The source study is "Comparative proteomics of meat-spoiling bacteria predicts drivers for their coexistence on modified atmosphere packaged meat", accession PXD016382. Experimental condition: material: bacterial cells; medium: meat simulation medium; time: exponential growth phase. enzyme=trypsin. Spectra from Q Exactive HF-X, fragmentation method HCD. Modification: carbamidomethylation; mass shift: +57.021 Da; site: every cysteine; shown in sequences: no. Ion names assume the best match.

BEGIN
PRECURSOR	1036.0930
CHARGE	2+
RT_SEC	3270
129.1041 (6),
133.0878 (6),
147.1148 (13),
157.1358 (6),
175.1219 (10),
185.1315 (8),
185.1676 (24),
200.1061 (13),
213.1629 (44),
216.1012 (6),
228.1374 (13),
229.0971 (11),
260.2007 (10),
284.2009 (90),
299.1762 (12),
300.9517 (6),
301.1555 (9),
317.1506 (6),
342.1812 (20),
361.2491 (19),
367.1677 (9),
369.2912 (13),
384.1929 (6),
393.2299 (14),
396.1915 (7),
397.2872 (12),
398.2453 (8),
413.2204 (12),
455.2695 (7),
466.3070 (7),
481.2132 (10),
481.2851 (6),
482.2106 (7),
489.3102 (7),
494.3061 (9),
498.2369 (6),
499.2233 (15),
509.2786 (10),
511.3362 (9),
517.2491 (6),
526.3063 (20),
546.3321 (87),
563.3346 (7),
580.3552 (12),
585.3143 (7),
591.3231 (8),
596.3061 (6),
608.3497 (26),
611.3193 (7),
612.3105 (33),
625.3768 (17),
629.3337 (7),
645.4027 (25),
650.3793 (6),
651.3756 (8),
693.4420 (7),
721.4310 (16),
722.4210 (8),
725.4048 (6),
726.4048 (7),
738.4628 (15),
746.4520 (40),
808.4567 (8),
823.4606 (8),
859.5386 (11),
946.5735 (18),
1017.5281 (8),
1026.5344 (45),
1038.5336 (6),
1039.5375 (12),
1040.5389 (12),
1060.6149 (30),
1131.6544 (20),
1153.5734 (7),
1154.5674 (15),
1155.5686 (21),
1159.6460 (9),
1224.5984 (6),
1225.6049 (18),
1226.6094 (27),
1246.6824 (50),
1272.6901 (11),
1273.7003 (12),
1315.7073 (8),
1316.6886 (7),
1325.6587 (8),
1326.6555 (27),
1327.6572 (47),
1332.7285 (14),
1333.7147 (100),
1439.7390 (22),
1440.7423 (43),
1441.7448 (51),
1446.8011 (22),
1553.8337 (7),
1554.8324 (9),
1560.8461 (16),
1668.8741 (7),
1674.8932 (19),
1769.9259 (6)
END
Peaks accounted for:
129.1041,y1-H2O+
147.1148,y1+
157.1358,internal-AL-CO
185.1315,internal-AL
185.1676,a2+
213.1629,b2+
228.1374,internal-LN
229.0971,internal-NN
260.2007,y2+
284.2009,b3+
299.1762,internal-ALN
342.1812,internal-LNN
361.2491,y3+
369.2912,a4+
397.2872,b4+
398.2453,internal-VALN
413.2204,internal-ALNN
455.2695,internal-LNNL
489.3102,y4+
494.3061,b5-NH3+
511.3362,b5+
546.3321,y5+
608.3497,b6-NH3+
625.3768,b6+
645.4027,y6+
721.4310,b7-NH3+
738.4628,b7+
746.4520,y7+
859.5386,y8+
946.5735,y9+
1060.6149,y10+
1131.6544,y11+
1246.6824,y12+
1315.7073,y13-H2O+
1316.6886,y13-NH3+
1333.7147,y13+
1446.8011,y14+
1560.8461,y15+
1674.8932,y16+
Best match: LVALNNLSN[Deamidated]ANSLTVGQTLK (prob. 99%)
Modifications: deamidation on N9 | Theoretical neutral mass: 2070.1321 Da | Share of listed intensity explained: 53% | Backbone bonds with an ion: 18 of 19 | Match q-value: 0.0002 | Observed mass: 2070.171 Da | Stretches of unproven order: L1-V2